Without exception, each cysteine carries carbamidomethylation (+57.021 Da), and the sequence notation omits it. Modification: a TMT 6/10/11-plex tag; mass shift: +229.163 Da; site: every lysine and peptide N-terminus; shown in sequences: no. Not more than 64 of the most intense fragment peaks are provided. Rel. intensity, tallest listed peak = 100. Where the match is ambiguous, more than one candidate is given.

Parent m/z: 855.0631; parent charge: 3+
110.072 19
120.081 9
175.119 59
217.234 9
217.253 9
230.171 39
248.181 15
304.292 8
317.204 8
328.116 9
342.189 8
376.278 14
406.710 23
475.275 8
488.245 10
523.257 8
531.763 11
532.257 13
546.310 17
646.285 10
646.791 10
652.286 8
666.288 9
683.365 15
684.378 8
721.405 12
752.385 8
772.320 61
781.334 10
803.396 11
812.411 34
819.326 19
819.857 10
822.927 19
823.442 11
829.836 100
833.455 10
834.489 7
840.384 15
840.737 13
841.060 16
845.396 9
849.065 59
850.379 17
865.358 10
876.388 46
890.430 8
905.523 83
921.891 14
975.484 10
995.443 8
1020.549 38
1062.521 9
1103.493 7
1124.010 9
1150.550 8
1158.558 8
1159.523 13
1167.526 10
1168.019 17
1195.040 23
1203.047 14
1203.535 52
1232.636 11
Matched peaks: no ion series assigned
Suggested sequence: unknown
Neutral mass: 2562.167 Da

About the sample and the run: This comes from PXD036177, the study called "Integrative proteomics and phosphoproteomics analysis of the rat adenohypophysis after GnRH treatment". organism=Rattus norvegicus. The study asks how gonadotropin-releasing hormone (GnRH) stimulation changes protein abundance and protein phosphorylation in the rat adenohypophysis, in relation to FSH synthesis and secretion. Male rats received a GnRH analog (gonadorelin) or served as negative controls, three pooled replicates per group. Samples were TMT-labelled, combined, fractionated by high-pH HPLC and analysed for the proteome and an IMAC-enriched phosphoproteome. Sample details: material: adenohypophysis; multiplexed conditions: negative control and GnRH (gonadorelin) treated. Proteolytic enzyme: trypsin. MS2 spectra: HCD, acquired on Q Exactive HF.